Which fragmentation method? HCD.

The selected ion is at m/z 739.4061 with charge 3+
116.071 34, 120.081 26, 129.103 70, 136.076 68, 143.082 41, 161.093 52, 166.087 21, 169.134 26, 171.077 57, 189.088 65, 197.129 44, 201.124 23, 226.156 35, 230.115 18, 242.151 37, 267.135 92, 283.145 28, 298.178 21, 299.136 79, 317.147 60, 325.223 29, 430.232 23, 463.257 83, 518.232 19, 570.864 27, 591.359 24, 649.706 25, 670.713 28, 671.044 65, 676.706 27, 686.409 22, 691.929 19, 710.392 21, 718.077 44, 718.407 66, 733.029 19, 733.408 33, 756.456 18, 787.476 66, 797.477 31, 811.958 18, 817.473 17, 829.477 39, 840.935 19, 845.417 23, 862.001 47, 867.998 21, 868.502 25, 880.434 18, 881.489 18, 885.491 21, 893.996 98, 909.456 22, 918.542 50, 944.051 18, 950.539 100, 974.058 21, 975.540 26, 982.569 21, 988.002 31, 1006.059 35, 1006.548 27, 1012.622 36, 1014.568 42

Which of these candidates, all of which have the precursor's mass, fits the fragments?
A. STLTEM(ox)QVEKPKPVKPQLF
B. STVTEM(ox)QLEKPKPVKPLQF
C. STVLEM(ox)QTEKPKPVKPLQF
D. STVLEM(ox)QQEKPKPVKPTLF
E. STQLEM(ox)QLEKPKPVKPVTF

Option E: STQLEM(ox)QLEKPKPVKPVTF.

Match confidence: 99%
Ions assigned: 120.081 is imm(F) | 161.093 is a2 | 166.087 is y1 | 169.134 is internal PV-CO | 171.077 is b2-H2O | 189.088 is b2 | 197.129 is internal PV | 201.124 is internal VT | 226.156 is internal KP | 230.115 is internal TQ | 242.151 is internal QL | 267.135 is y2 | 298.178 is internal PVT | 299.136 is b3-H2O | 317.147 is b3 | 325.223 is internal KPV | 430.232 is b4 | 463.257 is y4 | 518.232 is internal QLEM(ox) | 570.864 is y10 2+ | 591.359 is y5 | 691.929 is y12 2+ | 710.392 is y18 3+ | 718.077 is parent-CH4SO 3+ | 718.407 is parent-CH4SO 3+ 13C | 733.408 is parent-H2O 3+ | 787.476 is y7 | 797.477 is y14-CH4SO 2+ | 829.477 is y14 2+ | 862.001 is y15-CH4SO 2+ | 885.491 is y15-NH3 2+ | 893.996 is y15 2+ | 918.542 is y16-CH4SO 2+ | 950.539 is y16 2+ | 975.540 is b17 2+ | 982.569 is y17-CH4SO 2+ | 1006.059 is y17-NH3 2+ | 1012.622 is y9 | 1014.568 is y17 2+